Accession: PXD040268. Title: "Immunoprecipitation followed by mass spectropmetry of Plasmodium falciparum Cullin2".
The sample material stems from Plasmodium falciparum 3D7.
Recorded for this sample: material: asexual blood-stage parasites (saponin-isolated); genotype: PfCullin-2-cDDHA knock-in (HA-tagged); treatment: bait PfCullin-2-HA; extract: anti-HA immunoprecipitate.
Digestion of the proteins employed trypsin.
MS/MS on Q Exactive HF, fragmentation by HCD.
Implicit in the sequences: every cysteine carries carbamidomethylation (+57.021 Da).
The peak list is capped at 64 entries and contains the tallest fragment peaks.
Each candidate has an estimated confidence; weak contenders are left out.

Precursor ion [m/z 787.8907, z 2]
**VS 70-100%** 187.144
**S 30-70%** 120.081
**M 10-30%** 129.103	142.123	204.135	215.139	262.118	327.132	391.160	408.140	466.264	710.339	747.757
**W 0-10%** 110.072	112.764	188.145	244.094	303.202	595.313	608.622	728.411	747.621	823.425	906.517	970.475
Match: TIFNEFLDEYVGK
Est. probability: 0.99
Modifications: none
Chemical formula: C74H107N15O23
Calculated monoisotopic mass: 1573.7664 Da
Precursor mass error: +0.3 ppm
Cleavages seen: 8 of 12
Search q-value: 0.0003
Precursor neutral mass: 1573.767 Da
Order not fixed by the main ion series: T1-I2, F3-E5, G12-K13
Peaks accounted for:
y2 +GK	204.135
y3 +V	303.202
y4 +Y	466.264
y5 +E	595.313
y6 +D	710.339
y7 +L	823.425
y8 +F	970.475
b2 +TI	215.139
y1-H2O	129.103
a2	187.144
internal-NE	244.094
internal-FN	262.118
internal-FNE	391.160
internal-DEY	408.140
Imm-F	120.081
a2 M+1	188.145